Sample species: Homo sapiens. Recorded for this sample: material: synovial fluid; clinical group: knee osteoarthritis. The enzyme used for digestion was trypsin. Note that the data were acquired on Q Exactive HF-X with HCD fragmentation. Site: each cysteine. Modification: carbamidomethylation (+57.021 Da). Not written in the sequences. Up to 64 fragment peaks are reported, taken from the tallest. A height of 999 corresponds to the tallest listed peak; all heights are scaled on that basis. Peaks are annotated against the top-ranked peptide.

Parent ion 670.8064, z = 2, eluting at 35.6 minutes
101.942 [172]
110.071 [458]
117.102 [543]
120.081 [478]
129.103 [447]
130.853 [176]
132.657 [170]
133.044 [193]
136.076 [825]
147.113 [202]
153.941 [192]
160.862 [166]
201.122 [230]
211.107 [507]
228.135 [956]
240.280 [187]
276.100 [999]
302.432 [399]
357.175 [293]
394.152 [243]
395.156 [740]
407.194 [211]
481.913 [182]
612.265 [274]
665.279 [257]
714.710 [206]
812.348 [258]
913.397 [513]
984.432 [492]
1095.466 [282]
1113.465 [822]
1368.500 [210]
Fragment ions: 147.11 (y1) | 407.19 (y3) | 665.28 (y5) | 812.35 (y6) | 913.40 (y7) | 984.43 (y8) | 1113.47 (y9) | 228.14 (b2) | 357.18 (b3) | 129.10 (y1-H2O) | 1095.47 (y9-H2O) | 612.27 (y10-H2O++) | 211.11 (b2-NH3) | 120.08 (imm(F))
Suggested sequence: VQEATFEEMEK - 99%
Mods: none | Monoisotopic mass: 1339.5966 Da | Mass error: +1.2 ppm | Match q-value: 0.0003 | Source protein: Afamin (AFM, P43652) | Position in protein: 55-65 | Protein's organism: Homo sapiens | Precursor neutral mass: 1339.598 Da | Peptide ends: one end was not made by the enzyme